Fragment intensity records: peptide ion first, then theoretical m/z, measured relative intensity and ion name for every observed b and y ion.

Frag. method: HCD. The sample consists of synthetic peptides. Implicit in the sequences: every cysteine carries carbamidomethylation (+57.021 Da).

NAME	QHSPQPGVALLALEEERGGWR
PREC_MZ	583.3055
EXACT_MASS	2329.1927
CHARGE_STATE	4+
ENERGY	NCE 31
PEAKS
[175.1190,6] <y1>
[266.1248,6] <b2>
[289.6377,8] <b5++>
[316.1748,2] <y5++>
[338.1641,2] <b6++>
[353.1568,8] <b3>
[361.1983,2] <y2>
[366.6748,19] <b7++>
[380.6961,6] <y6++>
[416.2090,31] <b8++>
[439.2299,2] <y11+++>
[445.2174,6] <y7++>
[450.2096,7] <b4>
[451.7276,27] <b9++>
[475.2412,3] <y4>
[508.2696,7] <b10++>
[509.7387,12] <y8++>
[564.8116,2] <b11++>
[566.2807,38] <y9++>
[578.2681,23] <b5>
[584.9846,26] <y16+++>
[601.7993,94] <y10++>
[631.3423,3] <y5>
[658.3413,100] <y11++>
[714.8834,58] <y12++>
[732.3423,13] <b7>
[750.4019,87] <y13++>
[760.3849,2] <y6>
[799.9361,14] <y14++>
[828.4468,16] <y15++>
[831.4108,6] <b8>
[876.9732,30] <y16++>
[902.4479,10] <b9>
[1015.5320,3] <b10>

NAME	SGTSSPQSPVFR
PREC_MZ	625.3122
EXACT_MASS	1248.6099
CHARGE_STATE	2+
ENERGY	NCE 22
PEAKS
[145.0608,1] <b2>
[175.1190,4] <y1>
[246.1084,12] <b3>
[322.1874,3] <y2>
[333.1405,5] <b4>
[415.7296,24] <y7++>
[420.1725,22] <b5>
[421.2558,1] <y3>
[459.2456,9] <y8++>
[502.7616,5] <y9++>
[517.2253,1] <b6>
[518.3085,17] <y4>
[553.2855,9] <y10++>
[581.7962,2] <y11++>
[605.3406,13] <y5>
[645.2839,3] <b7>
[732.3159,4] <b8>
[830.4519,100] <y7>
[917.4839,18] <y8>
[928.4371,1] <b10>
[1004.5160,11] <y9>
[1075.5055,2] <b11>
[1105.5636,1] <y10>

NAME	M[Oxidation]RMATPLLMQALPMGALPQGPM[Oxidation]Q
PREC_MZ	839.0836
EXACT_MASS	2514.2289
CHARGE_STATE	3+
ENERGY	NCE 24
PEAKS
[147.0764,21] <y1>
[304.1382,23] <b5++>
[391.1646,5] <y3>
[448.1860,11] <y4>
[465.7486,9] <b8++>
[531.2689,11] <b9++>
[595.2982,22] <b10++>
[607.2690,10] <b5>
[630.8167,100] <b11++>
[673.2974,40] <y6>
[687.3588,23] <b12++>
[735.8851,4] <b13++>
[786.3815,5] <y7>
[817.4059,7] <b7>
[865.4346,11] <b16++>
[921.9767,8] <b17++>
[930.4899,15] <b8>
[1061.5304,11] <b9>
[1142.5333,55] <y11>
[1260.6261,10] <b11>
[1373.7102,39] <b12>

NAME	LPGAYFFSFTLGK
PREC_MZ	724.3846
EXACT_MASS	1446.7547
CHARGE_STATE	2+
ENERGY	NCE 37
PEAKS
[147.1128,26] <y1>
[204.1343,100] <y2>
[211.1441,20] <b2>
[268.1656,30] <b3>
[317.2183,52] <y3>
[339.2027,12] <b4>
[418.2660,66] <y4>
[502.2660,6] <b5>
[565.3344,22] <y5>
[649.3344,5] <b6>
[652.3665,49] <y6>
[667.8426,22] <y12++>
[796.4028,2] <b7>
[799.4349,70] <y7>
[883.4349,2] <b8>
[946.5033,61] <y8>
[1109.5667,36] <y9>
[1131.5509,4] <b10>
[1180.6038,19] <y10>
[1237.6252,54] <y11>
[1334.6780,9] <y12>

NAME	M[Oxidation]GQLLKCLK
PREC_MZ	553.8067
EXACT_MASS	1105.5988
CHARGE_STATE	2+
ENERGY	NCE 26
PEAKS
[147.1128,66] <y1>
[205.0641,30] <b2>
[260.1969,28] <y2>
[333.1227,81] <b3>
[420.2275,73] <y3>
[424.2119,12] <b7++>
[446.2068,46] <b4>
[451.7782,21] <y7++>
[480.2890,17] <y8++>
[548.3225,89] <y4>
[559.2908,36] <b5>
[661.4066,94] <y5>
[687.3858,8] <b6>
[774.4906,100] <y6>
[847.4164,29] <b7>
[902.5492,19] <y7>
[959.5707,28] <y8>
[960.5005,55] <b8>

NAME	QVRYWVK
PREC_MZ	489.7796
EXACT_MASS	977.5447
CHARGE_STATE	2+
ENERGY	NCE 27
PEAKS
[147.1128,100] <y1>
[228.1343,3] <b2>
[246.1812,27] <y2>
[367.1927,19] <b5++>
[376.2161,1] <y5++>
[384.2354,5] <b3>
[416.7269,11] <b6++>
[425.7503,2] <y6++>
[432.2605,5] <y3>
[547.2987,9] <b4>
[595.3239,4] <y4>
[733.3780,69] <b5>
[751.4250,9] <y5>
[832.4464,93] <b6>

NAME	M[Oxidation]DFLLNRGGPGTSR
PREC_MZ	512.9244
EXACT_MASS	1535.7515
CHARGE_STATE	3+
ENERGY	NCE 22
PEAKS
[259.1401,11] <y5++>
[263.0696,33] <b2>
[287.6508,1] <y6++>
[363.1987,1] <y3>
[394.2121,4] <y8++>
[410.1380,28] <b3>
[420.2201,2] <y4>
[451.2336,42] <y9++>
[482.2395,3] <b8++>
[507.7756,99] <y10++>
[510.7502,6] <b9++>
[517.2729,9] <y5>
[523.2221,10] <b4>
[564.3176,100] <y11++>
[631.3158,5] <y7>
[636.3062,2] <b5>
[637.8518,98] <y12++>
[695.3653,35] <y13++>

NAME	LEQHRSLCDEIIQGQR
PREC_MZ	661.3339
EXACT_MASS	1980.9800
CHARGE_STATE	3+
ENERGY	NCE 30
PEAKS
[175.1190,8] <y1>
[243.1339,17] <b2>
[244.6324,2] <y4++>
[301.1745,6] <y5++>
[332.6799,2] <b5++>
[360.1990,22] <y3>
[371.1925,5] <b3>
[376.1959,7] <b6++>
[422.2378,1] <y7++>
[432.7379,10] <b7++>
[488.2576,49] <y4>
[512.7533,14] <b8++>
[570.2667,47] <b9++>
[601.3416,72] <y5>
[634.7880,100] <b10++>
[659.8246,1] <y11++>
[664.3525,4] <b5>
[691.3301,42] <b11++>
[714.4257,23] <y6>
[737.8752,23] <y12++>
[747.8721,11] <b12++>
[751.3846,2] <b6>
[806.4047,53] <y13++>
[811.9014,6] <b13++>
[840.4121,1] <b14++>
[843.4683,17] <y7>
[864.4686,5] <b7>
[870.4339,72] <y14++>
[904.4414,1] <b15++>
[934.9552,25] <y15++>
[958.4952,15] <y8>
[1118.5259,10] <y9>
[1139.5262,4] <b9>
[1268.5688,11] <b10>
[1381.6528,4] <b11>

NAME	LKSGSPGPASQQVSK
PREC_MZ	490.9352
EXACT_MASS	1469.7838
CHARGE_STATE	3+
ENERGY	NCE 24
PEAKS
[147.1128,5] <y1>
[234.1448,15] <y2>
[242.1863,10] <b2>
[285.6659,5] <b6++>
[295.1689,1] <y5++>
[314.1767,7] <b7++>
[329.2183,1] <b3>
[333.2133,5] <y3>
[338.6848,8] <y6++>
[362.7030,12] <b8++>
[386.2398,2] <b4>
[398.2216,15] <b9++>
[422.7298,100] <y8++>
[441.7376,4] <b10++>
[451.2405,2] <y9++>
[461.2718,9] <y4>
[473.2718,12] <b5>
[499.7669,37] <y10++>
[543.2829,4] <y11++>
[569.7962,3] <b12++>
[571.7936,1] <y12++>
[589.3304,10] <y5>
[615.3097,8] <y13++>
[619.3304,2] <b13++>
[627.3461,67] <b7>
[676.3624,63] <y6>
[679.3572,8] <y14++>
[747.3995,32] <y7>
[795.4359,7] <b9>
[844.4523,18] <y8>
[901.4738,9] <y9>